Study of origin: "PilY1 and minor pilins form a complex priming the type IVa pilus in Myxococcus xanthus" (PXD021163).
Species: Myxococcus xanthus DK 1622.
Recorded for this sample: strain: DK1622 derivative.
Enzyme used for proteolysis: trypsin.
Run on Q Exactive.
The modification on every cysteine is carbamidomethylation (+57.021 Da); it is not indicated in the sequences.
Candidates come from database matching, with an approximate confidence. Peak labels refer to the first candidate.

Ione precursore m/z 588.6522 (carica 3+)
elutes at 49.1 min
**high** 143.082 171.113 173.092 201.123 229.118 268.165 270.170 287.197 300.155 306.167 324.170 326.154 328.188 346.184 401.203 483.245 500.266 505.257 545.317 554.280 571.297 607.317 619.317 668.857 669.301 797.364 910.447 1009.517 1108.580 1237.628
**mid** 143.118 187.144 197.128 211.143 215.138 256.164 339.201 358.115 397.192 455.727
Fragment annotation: 346.18 = y3, 483.25 = y4, 554.28 = y5, 669.30 = y6, 797.36 = y7, 910.45 = y8, 455.73 = y8^2, 1009.52 = y9, 505.26 = y9^2, 1108.58 = y10, 1237.63 = y11, 619.32 = y11^2, 668.86 = y12^2, 143.08 = b2, 256.16 = b3, 326.15 = y6-H2O^2, 339.20 = b4-H2O, 143.12 = int AV-CO, 171.11 = int AV, 173.09 = int TA, 187.14 = int LT-CO, 197.13 = int LT-H2O, 201.12 = int VE-CO, 215.14 = int LT, 229.12 = int VE, 300.16 = int AVE, 328.19 = int VEV, 401.20 = int TAVE
Match: AALTAVEVVLQDAHGNR
Certainty: secure
Lower-ranked matches: none
Mods: none
Chemical formula: C75H126N24O25
Calculated mass: 1762.9326 Da
Share of listed intensity explained: 72%
Backbone bonds with an ion: 12 of 16
Neutral mass: 1762.935 Da
Residues the ladder does not order: T4-A5, G15-R17